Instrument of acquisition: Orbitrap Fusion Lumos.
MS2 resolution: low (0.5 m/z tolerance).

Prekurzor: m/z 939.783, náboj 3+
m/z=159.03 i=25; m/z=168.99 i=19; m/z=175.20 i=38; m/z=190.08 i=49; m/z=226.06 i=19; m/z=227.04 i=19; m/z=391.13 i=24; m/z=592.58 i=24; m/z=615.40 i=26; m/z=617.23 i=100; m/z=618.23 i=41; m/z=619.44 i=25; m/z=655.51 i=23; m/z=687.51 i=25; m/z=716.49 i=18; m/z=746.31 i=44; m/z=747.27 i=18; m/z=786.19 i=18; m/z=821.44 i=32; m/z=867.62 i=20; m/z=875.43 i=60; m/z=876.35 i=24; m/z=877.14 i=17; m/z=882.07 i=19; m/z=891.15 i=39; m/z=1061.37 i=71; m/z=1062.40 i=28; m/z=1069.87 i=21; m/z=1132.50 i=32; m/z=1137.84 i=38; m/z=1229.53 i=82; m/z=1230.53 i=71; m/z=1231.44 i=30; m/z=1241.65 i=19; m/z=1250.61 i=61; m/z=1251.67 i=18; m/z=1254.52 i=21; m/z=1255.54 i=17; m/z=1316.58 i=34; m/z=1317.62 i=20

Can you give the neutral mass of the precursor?
2816.327 Da. Working: subtract the proton mass 1.00728 from the m/z, then multiply by 3.

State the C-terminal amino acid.
Arginine (R).

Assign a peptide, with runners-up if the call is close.
  [Acetyl]-M[Oxidation]EPQHVRPVLGAQSPAWEEPESER (99%)

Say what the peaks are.
y5 at 617.23, y10 at 1229.53, y8 at 1061.37, y10 iso1 at 1230.53, y22^2 at 1250.61, y7 at 875.43, b1 at 190.08, y6 at 746.31, y5 iso1 at 618.23, y1 at 175.20, y20^2 at 1137.84, y11 at 1316.58, y9 or b9 at 1132.50, y8 iso1 at 1062.40, y10^2 at 615.40, b12^2 at 687.51, immonium W at 159.03, y7 iso1 at 876.35, y3 at 391.13, y11 iso1 at 1317.62, b23^3 at 882.07, y6 iso1 at 747.27

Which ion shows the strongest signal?
Identity of m/z 617.23: y5 - the last 5 residues (PESER), charge 1+.

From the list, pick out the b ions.
b1, b12 and b23.